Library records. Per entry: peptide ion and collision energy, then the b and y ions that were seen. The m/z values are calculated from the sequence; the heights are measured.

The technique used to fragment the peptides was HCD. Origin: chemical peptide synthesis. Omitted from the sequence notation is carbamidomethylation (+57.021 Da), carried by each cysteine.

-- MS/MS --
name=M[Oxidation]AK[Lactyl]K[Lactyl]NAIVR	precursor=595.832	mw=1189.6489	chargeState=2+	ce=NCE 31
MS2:
175.119 [503] (y1),
219.080 [221] (b2),
274.187 [377] (y2),
367.181 [12] (b5^2+),
386.737 [32] (y6^2+),
387.271 [191] (y3),
402.700 [7] (b6^2+),
419.196 [367] (b3),
458.309 [241] (y4),
486.795 [295] (y7^2+),
508.776 [10] (b8^2+),
522.314 [85] (y8^2+),
572.352 [636] (y5),
619.312 [33] (b4),
772.468 [999] (y6),
804.392 [67] (b6),
917.476 [26] (b7),
972.584 [558] (y7),
1016.544 [53] (b8),
1043.621 [192] (y8)

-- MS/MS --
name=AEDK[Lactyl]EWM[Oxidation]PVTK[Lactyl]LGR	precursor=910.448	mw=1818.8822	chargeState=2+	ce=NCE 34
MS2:
175.119 [193] (y1),
201.087 [75] (b2),
232.140 [125] (y2),
316.114 [31] (b3),
345.224 [77] (y3),
516.230 [89] (b4),
545.341 [75] (y4),
645.273 [78] (b5),
646.388 [172] (y5),
831.352 [52] (b6),
842.509 [999] (y7),
989.545 [136] (y8),
1175.624 [135] (y9),
1304.667 [42] (y10)

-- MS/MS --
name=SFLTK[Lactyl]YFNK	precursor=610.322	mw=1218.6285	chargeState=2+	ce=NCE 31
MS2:
147.113 [225] (y1),
235.108 [999] (b2),
261.156 [397] (y2),
348.192 [128] (b3),
386.205 [17] (y5^2+),
408.224 [268] (y3),
436.729 [76] (y6^2+),
449.239 [83] (b4),
493.271 [16] (y7^2+),
571.287 [271] (y4),
649.356 [34] (b5),
771.404 [342] (y5),
872.451 [706] (y6),
985.535 [595] (y7),
1132.604 [20] (y8)

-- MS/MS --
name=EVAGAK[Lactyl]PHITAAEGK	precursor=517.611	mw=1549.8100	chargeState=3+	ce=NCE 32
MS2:
147.113 [999] (y1),
167.092 [96] (y3^2+),
204.134 [615] (y2),
229.118 [319] (b2),
333.177 [74] (y3),
345.195 [11] (y7^2+),
357.177 [43] (b4),
404.214 [166] (y4),
413.725 [315] (y8^2+),
462.251 [685] (y9^2+),
475.251 [123] (y5),
562.309 [274] (y10^2+),
574.309 [42] (b11^2+),
576.299 [380] (y6),
597.828 [329] (y11^2+),
626.338 [752] (y12^2+),
628.330 [25] (b6),
661.857 [859] (y13^2+),
674.349 [3] (b13^2+),
689.383 [185] (y7),
711.391 [16] (y14^2+),
826.442 [151] (y8),
923.495 [810] (y9),
1123.611 [18] (y10),
1251.669 [22] (y12)

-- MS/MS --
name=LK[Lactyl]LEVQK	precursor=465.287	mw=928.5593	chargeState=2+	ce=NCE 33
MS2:
147.113 [577] (y1),
275.171 [303] (y2),
314.207 [847] (b2),
374.240 [430] (y3),
408.745 [80] (y6^2+),
427.292 [162] (b3),
503.282 [351] (y4),
556.334 [184] (b4),
616.366 [999] (y5),
655.403 [34] (b5),
816.483 [636] (y6)

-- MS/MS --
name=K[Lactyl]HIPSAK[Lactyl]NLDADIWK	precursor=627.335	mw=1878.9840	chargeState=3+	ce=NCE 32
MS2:
147.113 [444] (y1),
316.674 [37] (y5^2+),
318.179 [18] (b5^2+),
333.192 [430] (y2),
338.182 [219] (b2),
446.276 [123] (y3),
451.266 [999] (b3),
453.756 [64] (b7^2+),
561.303 [148] (y4),
567.319 [8] (b9^2+),
623.327 [34] (y10^2+),
632.340 [357] (y5),
706.388 [156] (b6),
717.865 [20] (b12^2+),
747.367 [420] (y6),
860.451 [138] (y7),
867.446 [57] (b14^2+),
906.504 [307] (b7),
974.494 [218] (y8),
1020.547 [81] (b8),
1248.658 [14] (b10)

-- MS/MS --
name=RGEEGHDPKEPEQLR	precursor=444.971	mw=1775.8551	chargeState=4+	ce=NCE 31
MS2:
175.119 [805] (y1),
214.130 [43] (b2),
288.203 [41] (y2),
321.682 [214] (y5^2+),
333.651 [157] (b6^2+),
343.172 [145] (b3),
371.196 [49] (y9^3+),
379.176 [254] (b10^3+),
391.165 [999] (b7^2+),
411.527 [43] (b11^3+),
416.262 [243] (y3),
435.890 [31] (y11^3+),
450.251 [56] (y7^2+),
454.541 [38] (b12^3+),
472.215 [119] (b4),
498.777 [420] (y8^2+),
503.739 [143] (b9^2+),
529.237 [263] (b5),
545.304 [127] (y4),
556.291 [73] (y9^2+),
624.820 [28] (y10^2+),
642.357 [539] (y5),
653.331 [25] (y11^2+),
666.295 [45] (b6),
681.308 [24] (b12^2+),
771.400 [160] (y6),
781.322 [275] (b7),
801.879 [16] (b14^2+),
899.495 [10] (y7),
996.547 [33] (y8)

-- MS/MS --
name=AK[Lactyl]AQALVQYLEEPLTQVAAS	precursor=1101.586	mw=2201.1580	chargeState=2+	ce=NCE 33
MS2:
177.087 [154] (y2),
272.160 [744] (b2),
343.198 [675] (b3),
347.193 [68] (y4),
471.256 [533] (b4),
475.251 [69] (y5),
542.293 [654] (b5),
576.299 [49] (y6),
579.830 [94] (b10^2+),
655.377 [999] (b6),
754.446 [827] (b7),
786.436 [415] (y8),
882.504 [399] (b8),
1045.568 [646] (b9),
1158.652 [230] (b10),
1287.694 [147] (b11),
1416.737 [333] (b12)

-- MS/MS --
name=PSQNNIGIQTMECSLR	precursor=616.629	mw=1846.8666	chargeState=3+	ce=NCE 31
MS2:
175.119 [999] (y1),
185.092 [215] (b2),
288.203 [164] (y2),
313.151 [121] (b3),
375.235 [152] (y3),
398.178 [14] (y6^2+),
427.194 [202] (b4),
535.266 [421] (y4),
541.237 [428] (b5),
569.273 [26] (y9^2+),
654.321 [388] (b6),
654.326 [388] (y11^2+),
664.308 [715] (y5),
711.342 [163] (b7),
711.347 [163] (y12^2+),
795.349 [466] (y6),
824.426 [119] (b8),
896.396 [564] (y7),
1024.455 [343] (y8),
1053.532 [51] (b10),
1194.561 [5] (y10)

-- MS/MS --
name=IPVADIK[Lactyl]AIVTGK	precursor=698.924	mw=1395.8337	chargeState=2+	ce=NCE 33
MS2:
147.113 [109] (y1),
204.134 [195] (y2),
211.144 [562] (b2),
305.182 [500] (y3),
310.213 [124] (b3),
381.250 [95] (b4),
404.250 [300] (y4),
405.242 [52] (b7^2+),
440.761 [35] (b8^2+),
451.289 [15] (y8^2+),
496.277 [186] (b5),
517.334 [148] (y5),
588.372 [226] (y6),
593.856 [20] (y11^2+),
609.361 [67] (b6),
642.382 [707] (y12^2+),
788.488 [371] (y7),
809.477 [48] (b7),
880.514 [240] (b8),
901.572 [234] (y8),
993.598 [57] (b9),
1016.599 [410] (y9),
1087.636 [999] (y10),
1186.704 [392] (y11),
1283.757 [155] (y12)

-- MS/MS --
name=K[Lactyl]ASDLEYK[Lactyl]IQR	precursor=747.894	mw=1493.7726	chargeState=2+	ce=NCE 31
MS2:
175.119 [999] (y1),
272.160 [656] (b2),
294.155 [74] (b5^2+),
303.178 [220] (y2),
359.193 [544] (b3),
390.224 [20] (y5^2+),
416.262 [297] (y3),
440.208 [66] (b7^2+),
474.219 [172] (b4),
587.304 [42] (b5),
612.317 [44] (y9^2+),
616.378 [231] (y4),
716.346 [132] (b6),
779.441 [716] (y5),
908.484 [322] (y6),
1021.568 [364] (y7),
1079.526 [18] (b8),
1136.595 [292] (y8),
1223.627 [951] (y9),
1294.664 [386] (y10)

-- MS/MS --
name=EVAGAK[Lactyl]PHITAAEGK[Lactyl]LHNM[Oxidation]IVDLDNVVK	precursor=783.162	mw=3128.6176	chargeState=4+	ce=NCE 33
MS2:
147.113 [797] (y1),
173.128 [999] (y3^2+),
229.118 [712] (b2),
246.181 [559] (y2),
300.155 [154] (b3),
459.293 [376] (y4),
574.309 [161] (b11^2+),
574.320 [161] (y5),
687.404 [319] (y6),
706.864 [235] (y12^2+),
802.421 [632] (y21^3+),
802.430 [632] (y7),
834.772 [384] (y22^3+),
891.975 [312] (y15^2+),
901.478 [379] (y23^3+),
901.499 [379] (y8),
944.164 [408] (y25^3+),
956.496 [152] (y16^2+),
967.843 [589] (y26^3+),
992.014 [199] (y17^2+),
1014.583 [147] (y9),
1027.533 [146] (y18^2+),
1078.057 [505] (y19^2+),
1134.599 [195] (y20^2+),
1251.655 [323] (y22^2+),
1275.661 [119] (y11),
1412.720 [156] (y12)

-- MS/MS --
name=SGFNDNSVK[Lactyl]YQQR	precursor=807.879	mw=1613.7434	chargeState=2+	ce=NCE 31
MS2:
145.061 [36] (b2),
175.119 [735] (y1),
292.129 [220] (b3),
303.178 [294] (y2),
406.172 [93] (b4),
431.236 [450] (y3),
490.762 [10] (y7^2+),
511.233 [12] (b9^2+),
521.199 [154] (b5),
547.783 [24] (y8^2+),
594.299 [999] (y4),
635.242 [30] (b6),
656.794 [6] (b11^2+),
722.274 [33] (b7),
794.416 [982] (y5),
821.342 [18] (b8),
893.484 [427] (y6),
980.516 [522] (y7),
1094.559 [443] (y8),
1184.522 [17] (b10),
1209.586 [356] (y9),
1323.629 [265] (y10),
1527.719 [6] (y12)